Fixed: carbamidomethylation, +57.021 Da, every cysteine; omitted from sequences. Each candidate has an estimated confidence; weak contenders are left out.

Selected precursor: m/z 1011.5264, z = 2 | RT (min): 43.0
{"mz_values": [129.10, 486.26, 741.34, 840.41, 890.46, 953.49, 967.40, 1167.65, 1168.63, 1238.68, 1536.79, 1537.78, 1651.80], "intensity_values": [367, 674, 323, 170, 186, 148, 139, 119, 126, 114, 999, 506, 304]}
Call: IEKDPSNATLLVTESGGYK, strong, 90%
Modified residues: none
Formula: C88H144N22O32
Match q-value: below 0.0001
Source protein: DNA-binding response regulator (BruAb1_1981, Q57AP9)
Protein's organism: Brucella abortus
Measured neutral mass: 2021.038 Da
Order taken from the database: I1-E2, P5-N7, T9-L10, T13-K19
Peak annotations: 741.34 is y7+, 840.41 is y8+, 953.49 is y9+, 1167.65 is y11+, 1238.68 is y12+, 1536.79 is y15+, 1651.80 is y16+, 890.46 is y17++, 486.26 is b4+, 129.10 is y1-H2O+

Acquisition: The sample under study is from Brucella abortus. Sample conditions: strain: 104-M; material: cells. The protein sample was treated with trypsin for digestion. Instrument of acquisition: Q Exactive.